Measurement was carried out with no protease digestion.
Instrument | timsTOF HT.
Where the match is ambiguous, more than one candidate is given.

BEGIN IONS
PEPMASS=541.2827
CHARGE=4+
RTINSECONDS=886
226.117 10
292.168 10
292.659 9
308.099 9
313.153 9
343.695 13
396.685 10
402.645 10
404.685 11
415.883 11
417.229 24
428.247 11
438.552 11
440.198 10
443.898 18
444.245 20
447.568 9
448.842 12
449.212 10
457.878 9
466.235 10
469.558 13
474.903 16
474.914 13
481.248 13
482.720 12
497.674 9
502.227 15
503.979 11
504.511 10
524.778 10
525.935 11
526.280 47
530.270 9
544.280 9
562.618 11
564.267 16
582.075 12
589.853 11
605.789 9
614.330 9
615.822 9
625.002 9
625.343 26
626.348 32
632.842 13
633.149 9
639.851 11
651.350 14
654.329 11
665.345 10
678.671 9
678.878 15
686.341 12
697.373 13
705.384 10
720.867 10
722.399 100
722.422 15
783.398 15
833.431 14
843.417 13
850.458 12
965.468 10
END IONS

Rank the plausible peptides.
GKYKYEDKDGKQPVGRFF (almost certain)

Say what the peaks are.
313.153 y2; 526.280 y4; 562.618 y14(3+); 564.267 b9(2+); 625.343 y5; 639.851 y11(2+); 697.373 y12(2+); 705.384 y6-NH3; 720.867 b12(2+); 722.399 y6; 833.431 y7-NH3; 843.417 y14(2+); 850.458 y7